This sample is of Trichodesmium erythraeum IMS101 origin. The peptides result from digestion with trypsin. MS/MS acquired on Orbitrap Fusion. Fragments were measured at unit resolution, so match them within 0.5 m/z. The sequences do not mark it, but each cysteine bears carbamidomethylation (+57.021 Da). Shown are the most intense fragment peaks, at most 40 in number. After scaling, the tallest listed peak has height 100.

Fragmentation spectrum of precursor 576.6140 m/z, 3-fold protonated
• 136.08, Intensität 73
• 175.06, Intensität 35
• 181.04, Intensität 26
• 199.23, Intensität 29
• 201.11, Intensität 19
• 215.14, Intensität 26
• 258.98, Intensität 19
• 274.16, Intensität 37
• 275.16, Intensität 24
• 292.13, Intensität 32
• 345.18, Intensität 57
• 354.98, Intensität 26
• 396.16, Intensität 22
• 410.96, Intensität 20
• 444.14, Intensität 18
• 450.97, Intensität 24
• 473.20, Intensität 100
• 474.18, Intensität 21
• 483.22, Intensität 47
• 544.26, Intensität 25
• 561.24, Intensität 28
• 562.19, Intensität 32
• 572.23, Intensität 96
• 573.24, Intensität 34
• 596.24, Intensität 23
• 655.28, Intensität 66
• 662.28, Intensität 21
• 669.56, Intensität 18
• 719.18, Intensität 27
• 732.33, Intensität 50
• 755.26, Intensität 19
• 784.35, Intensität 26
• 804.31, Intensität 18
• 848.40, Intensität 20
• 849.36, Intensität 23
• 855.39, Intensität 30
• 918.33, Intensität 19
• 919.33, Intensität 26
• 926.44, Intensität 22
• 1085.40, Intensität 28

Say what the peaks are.
136.08 Imm-Y; 175.06 y1; 274.16 y2; 292.13 b2; 345.18 y3; 396.16 b7-18^2; 473.20 y4; 474.18 y4 iso1; 561.24 b5-18; 562.19 b5-17; 572.23 y5; 573.24 y5 iso1; 662.28 b6-18; 719.18 y6 or y13^2; 848.40 y7; 919.33 y8

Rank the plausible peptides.
YQTSVTEAEM(ox)VQAVR (confident)

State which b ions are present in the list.
b2.